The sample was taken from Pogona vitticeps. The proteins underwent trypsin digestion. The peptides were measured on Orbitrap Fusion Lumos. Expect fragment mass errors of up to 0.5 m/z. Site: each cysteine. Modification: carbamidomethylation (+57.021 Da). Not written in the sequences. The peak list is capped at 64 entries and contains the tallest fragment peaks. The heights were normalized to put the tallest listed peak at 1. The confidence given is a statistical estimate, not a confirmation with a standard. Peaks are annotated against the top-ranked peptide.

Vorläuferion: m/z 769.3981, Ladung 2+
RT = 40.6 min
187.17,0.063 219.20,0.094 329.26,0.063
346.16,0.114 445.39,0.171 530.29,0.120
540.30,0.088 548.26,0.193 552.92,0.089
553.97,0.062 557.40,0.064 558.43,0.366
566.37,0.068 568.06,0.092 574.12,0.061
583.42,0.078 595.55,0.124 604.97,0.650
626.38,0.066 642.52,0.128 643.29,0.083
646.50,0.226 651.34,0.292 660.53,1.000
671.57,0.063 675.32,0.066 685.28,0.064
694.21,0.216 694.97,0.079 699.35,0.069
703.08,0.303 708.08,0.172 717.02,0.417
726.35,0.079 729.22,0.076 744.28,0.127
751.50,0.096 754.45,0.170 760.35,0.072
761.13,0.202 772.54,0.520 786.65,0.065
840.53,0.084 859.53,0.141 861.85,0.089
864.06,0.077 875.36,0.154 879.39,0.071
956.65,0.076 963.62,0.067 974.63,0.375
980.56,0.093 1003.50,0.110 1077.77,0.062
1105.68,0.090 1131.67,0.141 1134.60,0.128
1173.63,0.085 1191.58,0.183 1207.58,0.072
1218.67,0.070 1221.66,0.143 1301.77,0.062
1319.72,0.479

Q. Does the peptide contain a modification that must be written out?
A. Nope.

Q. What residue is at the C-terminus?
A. The residue is serine (S).

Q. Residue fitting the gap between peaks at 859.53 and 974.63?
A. The difference is 115.10, which corresponds to aspartate (D), residue mass 115.03.

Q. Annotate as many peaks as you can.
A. 219.20 [y2 +LS], 879.39 [y8], 980.56 [y9 +T], 1221.66 [y11 +KI], 675.32 [y12++ +K], 445.39 [b4], 558.43 [b5 +I], 772.54 [b7 +TI], 859.53 [b8 +S], 974.63 [b9 +D], 1134.60 [b10 +C], 568.06 [b10++], 1191.58 [b11 +G], 1319.72 [b12 +Q], 660.53 [b12++], 717.02 [b13++ +L], 329.26 [y3-H2O], 540.30 [b5-H2O], 642.52 [b6-NH3], 754.45 [b7-H2O], 956.65 [b9-H2O], 1173.63 [b11-H2O], 1301.77 [b12-H2O], 760.35 [prec-H2O++]

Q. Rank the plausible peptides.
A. TSKKITISDCGQLS
Estimated confidence: confident

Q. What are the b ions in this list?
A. b4, b5, b7, b8, b9, b10, b11, b12 and b13.

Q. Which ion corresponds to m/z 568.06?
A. m/z 568.06 = b10++; the first 10 residues (TSKKITISDC), charge 2+.

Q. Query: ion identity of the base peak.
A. You are looking at b12++ at m/z 660.53, which corresponds to the first 12 residues (TSKKITISDCGQ), charge 2+.

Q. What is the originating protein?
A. Peptidyl-prolyl cis-trans isomerase (PPIA, A0A6J0UGD9), residues 152 to 165.